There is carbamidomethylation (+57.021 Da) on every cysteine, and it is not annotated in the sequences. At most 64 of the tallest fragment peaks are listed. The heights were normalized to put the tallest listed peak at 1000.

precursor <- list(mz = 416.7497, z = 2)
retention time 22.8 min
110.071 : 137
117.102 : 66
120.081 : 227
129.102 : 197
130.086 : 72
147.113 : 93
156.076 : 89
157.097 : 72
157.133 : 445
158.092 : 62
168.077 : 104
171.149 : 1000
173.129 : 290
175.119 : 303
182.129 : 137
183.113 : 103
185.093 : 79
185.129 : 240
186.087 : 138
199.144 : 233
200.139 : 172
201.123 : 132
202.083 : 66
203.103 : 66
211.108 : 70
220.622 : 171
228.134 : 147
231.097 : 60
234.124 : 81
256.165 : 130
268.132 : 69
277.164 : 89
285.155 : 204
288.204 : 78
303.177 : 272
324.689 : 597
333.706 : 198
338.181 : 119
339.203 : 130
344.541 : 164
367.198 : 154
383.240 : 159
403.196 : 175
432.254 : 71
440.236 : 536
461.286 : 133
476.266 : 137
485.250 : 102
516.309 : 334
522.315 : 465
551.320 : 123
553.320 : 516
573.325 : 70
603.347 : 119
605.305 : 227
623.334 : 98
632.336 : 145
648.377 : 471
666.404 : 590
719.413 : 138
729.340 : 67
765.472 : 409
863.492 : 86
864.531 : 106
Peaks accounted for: 147.11 -> y1 +K, 551.32 -> y5, 648.38 -> y6 +P, 324.69 -> y6++, 719.41 -> y7 +A, 185.13 -> b2 +IA, 129.10 -> y1-H2O, 130.09 -> y1-NH3, 157.13 -> a2, 120.08 -> imm(F)
Candidate: IAPSFAVK (0.95)
PTMs: none | Chemical formula: C40H65N9O10 | Intensity explained: 21% | Cleavages seen: 4 of 7 | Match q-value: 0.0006 | Residues the ladder does not order: S4-V7
Probably mixed in: VVQGVVLIHGAR, charge 3, m/z 416.59; its peaks: 175.12 -> y1, 199.14 -> b2, 303.18 -> y3, 440.24 -> y4, 553.32 -> y5, 666.40 -> y6, 765.47 -> y7

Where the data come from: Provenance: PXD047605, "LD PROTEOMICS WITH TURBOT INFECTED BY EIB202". The sample originates from Scophthalmus maximus. Enzyme: trypsin. Data were collected with HCD fragmentation on Q Exactive HF.